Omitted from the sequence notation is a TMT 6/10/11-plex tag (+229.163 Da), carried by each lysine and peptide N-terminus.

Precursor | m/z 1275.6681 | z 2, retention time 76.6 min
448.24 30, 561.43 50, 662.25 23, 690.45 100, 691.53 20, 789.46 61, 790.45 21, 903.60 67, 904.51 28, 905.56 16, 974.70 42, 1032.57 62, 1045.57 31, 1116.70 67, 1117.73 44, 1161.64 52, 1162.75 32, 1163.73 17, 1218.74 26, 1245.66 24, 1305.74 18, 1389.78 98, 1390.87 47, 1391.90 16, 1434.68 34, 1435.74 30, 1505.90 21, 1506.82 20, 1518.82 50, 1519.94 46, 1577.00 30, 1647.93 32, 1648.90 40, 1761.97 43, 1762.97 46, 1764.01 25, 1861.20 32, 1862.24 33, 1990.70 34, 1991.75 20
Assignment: AFLEVNEEGSEAAASTVISIAGR
Match probability: 0.99
Lower-ranked matches: n/a
Mass error: +1.6 ppm
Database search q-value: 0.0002
Source protein: Antithrombin-III (SERPINC1, P41361)
Species: Bos taurus
Residues whose order the peaks leave open: A1-F2, A14-R23
Explained peaks: 974.70 = y10; 1045.57 = y11; 1116.70 = y12; 1245.66 = y13; 1389.78 = y15; 1518.82 = y16; 1647.93 = y17; 1761.97 = y18; 448.24 = b2; 561.43 = b3; 690.45 = b4; 789.46 = b5; 1032.57 = b7; 1161.64 = b8; 1218.74 = b9; 1305.74 = b10; 1434.68 = b11; 1505.90 = b12; 1577.00 = b13; 903.60 = y9 or b6; 691.53 = b4 M+1; 790.45 = b5 M+1; 1117.73 = y12 M+1; 1162.75 = b8 M+1; 1390.87 = y15 M+1; 1435.74 = b11 M+1; 1506.82 = b12 M+1; 1519.94 = y16 M+1; 1648.90 = y17 M+1; 1762.97 = y18 M+1

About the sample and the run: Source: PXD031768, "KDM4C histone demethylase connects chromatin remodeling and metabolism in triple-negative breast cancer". Sample source (organism): Homo sapiens. Conditions of this sample: extract: KDM4C chromatin immunoprecipitation (RIME). The proteins were cleaved with trypsin. Acquisition details: instrument LTQ Orbitrap Velos, fragmentation CID. Low-resolution MS/MS; allow 0.5 m/z on fragment masses.